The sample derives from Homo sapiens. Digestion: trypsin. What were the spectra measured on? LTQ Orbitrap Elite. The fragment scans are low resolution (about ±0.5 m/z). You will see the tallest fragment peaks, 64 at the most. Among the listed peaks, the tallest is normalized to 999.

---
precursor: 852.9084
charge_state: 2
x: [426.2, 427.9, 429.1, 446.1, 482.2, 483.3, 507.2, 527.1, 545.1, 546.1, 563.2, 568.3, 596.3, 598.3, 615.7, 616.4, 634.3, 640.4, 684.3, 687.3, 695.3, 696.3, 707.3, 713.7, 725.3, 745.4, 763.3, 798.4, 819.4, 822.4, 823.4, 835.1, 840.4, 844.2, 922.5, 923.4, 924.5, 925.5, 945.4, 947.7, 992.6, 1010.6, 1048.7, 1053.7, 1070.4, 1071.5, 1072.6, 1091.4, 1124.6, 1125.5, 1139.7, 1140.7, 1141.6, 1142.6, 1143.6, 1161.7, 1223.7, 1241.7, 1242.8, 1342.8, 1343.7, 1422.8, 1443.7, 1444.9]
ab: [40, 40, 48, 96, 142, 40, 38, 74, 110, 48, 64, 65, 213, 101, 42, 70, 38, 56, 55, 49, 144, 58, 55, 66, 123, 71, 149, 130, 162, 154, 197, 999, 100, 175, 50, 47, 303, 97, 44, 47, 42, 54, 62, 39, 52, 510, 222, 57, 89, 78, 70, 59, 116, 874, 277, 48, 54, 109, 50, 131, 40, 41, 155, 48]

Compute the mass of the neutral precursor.
1703.802 Da [(m/z − 1.00728) × 2].

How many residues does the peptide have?
Number of residues: 15.

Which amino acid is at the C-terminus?
The residue is lysine (K).

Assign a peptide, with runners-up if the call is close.
TC(cam)TTVAFTQVNSEDK(+4)
Conf.: confident

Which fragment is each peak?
{"b4-H2O": 446.1, "y4": 482.2, "y4 13C": 483.3, "b5": 563.2, "y5": 596.3, "b6": 634.3, "y6": 695.3, "y6 13C": 696.3, "b7-H2O": 763.3, "y7": 823.4, "parent-H2O^2+": 844.2, "y8": 924.5, "y8 13C": 925.5, "b9-H2O": 992.6, "b9": 1010.6, "y9": 1071.5, "y9 13C": 1072.6, "y10-H2O": 1124.6, "y10": 1142.6, "y10 13C": 1143.6, "y11": 1241.7, "y11 13C": 1242.8, "y12": 1342.8, "y12 13C": 1343.7, "y13": 1443.7}

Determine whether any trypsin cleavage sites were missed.
Missed cleavages: none.

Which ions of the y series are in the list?
y4, y5, y6, y7, y8, y9, y10, y11, y12 and y13.